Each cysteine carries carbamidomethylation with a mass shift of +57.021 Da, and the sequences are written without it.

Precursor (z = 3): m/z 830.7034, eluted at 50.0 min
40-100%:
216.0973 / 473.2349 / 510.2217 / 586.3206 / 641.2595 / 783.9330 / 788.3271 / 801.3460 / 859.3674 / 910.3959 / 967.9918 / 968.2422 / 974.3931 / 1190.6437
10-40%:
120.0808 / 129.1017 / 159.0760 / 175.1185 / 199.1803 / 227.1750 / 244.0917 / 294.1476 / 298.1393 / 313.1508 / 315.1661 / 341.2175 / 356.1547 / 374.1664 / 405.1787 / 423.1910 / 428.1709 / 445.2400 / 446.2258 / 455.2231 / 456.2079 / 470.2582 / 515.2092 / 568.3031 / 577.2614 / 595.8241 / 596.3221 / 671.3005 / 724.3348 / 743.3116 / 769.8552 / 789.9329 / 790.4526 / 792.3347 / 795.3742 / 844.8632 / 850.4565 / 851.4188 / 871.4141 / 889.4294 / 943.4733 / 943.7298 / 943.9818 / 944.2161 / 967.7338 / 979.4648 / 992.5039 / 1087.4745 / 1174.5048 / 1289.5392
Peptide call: ASSQVLSESPSQDSLDAFMSEM(ox)K (prob. 0.99)
PTMs: oxidation on M22 | Formula: C102H164N26O42S2 | From protein: Kanadaptin (SLC4A1AP, Q9BWU0) | Residues: 468-490 | Taxon: Homo sapiens | Precursor neutral mass: 2489.088 Da | Residues whose order the peaks leave open: A1-S2, S3-Q4, S7-E8, P10-Q12, M22-K23
Assigned peaks: F immonium (120.0808), y1-18 (129.1017), b2 (159.0760), int SQ (216.0973), int QD (244.0917), y2 (294.1476), int PSQ (313.1508), int SQV (315.1661), int QVL (341.2175), b4-18 (356.1547), b4 (374.1664), y3-18 (405.1787), y3 (423.1910), a5 (445.2400), y4-64 (446.2258), b5-18 (455.2231), b5-17 (456.2079), b5 (473.2349), y4 (510.2217), int PSQDS (515.2092), b6-18 (568.3031), y5-64 (577.2614), b6 (586.3206), y5 (641.2595), y6-64 (724.3348), y6 (788.3271), y14-18^2+ (792.3347), y7-64 (795.3742), y14^2+ (801.3460), y15^2+ (844.8632), y7 (859.3674), b9-18 (871.4141), b9 (889.4294), y8-64 (910.3959), y8 (974.3931), y9 (1087.4745), y10 (1174.5048), y11 (1289.5392)

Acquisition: Derived from Homo sapiens. enzyme=trypsin. Fragmented by HCD.